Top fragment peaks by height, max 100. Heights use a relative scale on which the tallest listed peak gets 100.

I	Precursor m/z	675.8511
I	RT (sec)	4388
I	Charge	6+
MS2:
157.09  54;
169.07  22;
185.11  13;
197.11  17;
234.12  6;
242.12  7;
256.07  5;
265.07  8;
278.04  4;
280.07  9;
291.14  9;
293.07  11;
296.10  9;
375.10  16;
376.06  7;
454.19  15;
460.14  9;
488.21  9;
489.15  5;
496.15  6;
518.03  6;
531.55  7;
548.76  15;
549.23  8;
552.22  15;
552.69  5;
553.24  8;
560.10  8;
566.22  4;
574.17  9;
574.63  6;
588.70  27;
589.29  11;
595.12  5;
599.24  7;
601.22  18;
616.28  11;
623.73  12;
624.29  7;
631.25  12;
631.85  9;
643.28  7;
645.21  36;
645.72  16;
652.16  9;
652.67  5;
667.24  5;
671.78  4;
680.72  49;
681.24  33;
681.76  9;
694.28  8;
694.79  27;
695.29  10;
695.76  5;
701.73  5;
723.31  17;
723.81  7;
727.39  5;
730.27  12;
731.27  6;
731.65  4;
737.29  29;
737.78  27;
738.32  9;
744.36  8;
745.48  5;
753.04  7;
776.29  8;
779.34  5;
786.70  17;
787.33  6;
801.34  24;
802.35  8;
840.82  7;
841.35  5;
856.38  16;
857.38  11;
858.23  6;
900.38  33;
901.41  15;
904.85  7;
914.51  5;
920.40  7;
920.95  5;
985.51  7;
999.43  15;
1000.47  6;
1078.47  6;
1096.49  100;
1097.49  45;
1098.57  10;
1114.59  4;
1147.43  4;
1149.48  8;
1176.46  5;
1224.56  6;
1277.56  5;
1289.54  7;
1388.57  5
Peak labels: none
Best hit: unassigned

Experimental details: The enzyme used for digestion was trypsin. The spectra were recorded with HCD fragmentation. Low-resolution MS/MS; allow 0.5 m/z on fragment masses.